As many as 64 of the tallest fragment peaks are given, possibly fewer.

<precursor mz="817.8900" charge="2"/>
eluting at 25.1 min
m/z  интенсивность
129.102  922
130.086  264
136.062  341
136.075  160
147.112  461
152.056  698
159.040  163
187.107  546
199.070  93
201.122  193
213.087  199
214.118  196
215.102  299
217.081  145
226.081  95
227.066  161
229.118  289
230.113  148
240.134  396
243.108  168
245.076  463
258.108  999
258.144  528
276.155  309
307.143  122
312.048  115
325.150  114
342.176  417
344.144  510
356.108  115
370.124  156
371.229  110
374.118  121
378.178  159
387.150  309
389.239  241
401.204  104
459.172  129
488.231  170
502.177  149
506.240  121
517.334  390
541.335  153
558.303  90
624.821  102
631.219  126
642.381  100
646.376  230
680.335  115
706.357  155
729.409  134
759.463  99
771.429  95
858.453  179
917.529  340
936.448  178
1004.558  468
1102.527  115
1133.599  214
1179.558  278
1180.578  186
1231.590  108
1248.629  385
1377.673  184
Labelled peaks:
147.112	y1 +K
276.155	y2 +E
389.239	y3 +I
517.334	y4 +K
646.376	y5 +E
759.463	y6 +L
917.529	y8 +TG
1004.558	y9 +S
1133.599	y10 +E
1248.629	y11 +D
624.821	y11^2+
1377.673	y12 +E
159.040	b1 +(carb)-D
258.108	b2 +V
387.150	b3 +E
502.177	b4 +D
631.219	b5 +E
129.102	y1-H2O
130.086	y1-NH3
258.144	y2-H2O
371.229	y3-H2O
558.303	y10-H2O^2+
680.335	y12-H2O^2+
230.113	a2
199.070	internal ES-H2O
201.122	internal VE-CO
217.081	internal ES
227.066	internal ED-H2O
229.118	internal VE
245.076	internal ED
344.144	internal VED
356.108	internal EDE-H2O
374.118	internal EDE
401.204	internal TGLE
Top candidate: (carb)-DVEDESTGLEKIEK
Certainty: confident
Mods: carbamylation on the N-terminus; Molecular formula: C67H111N17O30; Theoretical neutral mass: 1633.7683 Da; Share of listed intensity explained: 60%; Order taken from the database: T7-G8

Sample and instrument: Source species: Homo sapiens. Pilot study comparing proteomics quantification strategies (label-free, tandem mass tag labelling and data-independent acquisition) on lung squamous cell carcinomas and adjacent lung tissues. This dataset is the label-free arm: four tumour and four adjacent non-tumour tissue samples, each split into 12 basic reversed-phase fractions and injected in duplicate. Experimental condition: material: lung tissue; clinical group: lung squamous cell carcinoma tumor; method: label-free LC-MS/MS, Q Exactive, basic reversed-phase fractionation; fraction: bRPLC fraction 05. The sample was digested using trypsin. Fragmentation mode: HCD.